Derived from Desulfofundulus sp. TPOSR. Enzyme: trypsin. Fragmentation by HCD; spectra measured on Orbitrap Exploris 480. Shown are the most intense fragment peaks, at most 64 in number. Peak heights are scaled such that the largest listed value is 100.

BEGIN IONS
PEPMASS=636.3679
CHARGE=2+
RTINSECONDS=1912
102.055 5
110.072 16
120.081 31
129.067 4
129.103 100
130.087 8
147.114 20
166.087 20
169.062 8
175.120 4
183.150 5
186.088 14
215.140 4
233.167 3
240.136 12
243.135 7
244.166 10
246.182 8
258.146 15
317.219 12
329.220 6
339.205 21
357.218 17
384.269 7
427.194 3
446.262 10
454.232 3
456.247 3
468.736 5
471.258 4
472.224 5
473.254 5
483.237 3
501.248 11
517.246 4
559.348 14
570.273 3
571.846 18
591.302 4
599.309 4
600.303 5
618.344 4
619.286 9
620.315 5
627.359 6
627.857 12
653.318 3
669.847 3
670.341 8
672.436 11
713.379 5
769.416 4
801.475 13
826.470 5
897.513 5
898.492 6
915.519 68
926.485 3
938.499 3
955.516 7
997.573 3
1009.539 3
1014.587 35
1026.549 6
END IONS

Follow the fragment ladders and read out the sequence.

The precursor appears at m/z 636.3679 with charge 2+; its neutral mass is 1270.721 Da.

With water plus a proton (19.018) as the starting point, the y ladder from the C-terminus reads:
y1 147.114: +128.096 = K
y2 246.182: +99.068 = V
y3 317.219: +71.037 = A
y4 446.262: +129.043 = E
y5 559.348: +113.086 = L/I
y6 672.436: +113.088 = L/I
y7 801.475: +129.039 = E
y8 915.519: +114.044 = N
y9 1014.587: +99.068 = V
Last y ion to MH+: 257.14 = a gap, perhaps E + K, or R + T

Take a proton (1.007) as the start and read the b series from the N-terminus:
b2 258.146: +257.139 = a gap, perhaps E + K, or R + T
b3 357.218: +99.072 = V
b4 471.258: +114.040 = N
b5 600.303: +129.045 = E
b6 713.379: +113.076 = L/I
b7 826.470: +113.091 = L/I
b8 955.516: +129.046 = E
b9 1026.549: +71.033 = A
Taking water and the last b ion from MH+ leaves 227.17 = a gap, perhaps K + V

These singly charged ions give only part of the sequence: <257.139>VNELLEAVK. L stands for leucine or isoleucine, which have the same mass.

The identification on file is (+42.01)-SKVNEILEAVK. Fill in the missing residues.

257.139 Da is (+42.01)-SK, whose residues add up to 257.138.
The peptide's calculated mass is 1270.713 Da.

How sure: confident, 99%
Identified fragments:
102.055	a1
129.103	y1-H2O
130.087	y1-NH3
147.114	y1
215.140	int. EI-CO
240.136	b2-H2O
243.135	int. EI
246.182	y2
258.146	b2
317.219	y3
329.220	a3
339.205	b3-H2O
357.218	b3
446.262	y4
454.232	b4-NH3
456.247	int. VNEI
471.258	b4
559.348	y5
571.846	y10 2+
600.303	b5
627.359	prec-H2O 2+
627.857	prec-NH3 2+
672.436	y6
713.379	b6
801.475	y7
826.470	b7
897.513	y8-H2O
898.492	y8-NH3
915.519	y8
955.516	b8
1014.587	y9
1026.549	b9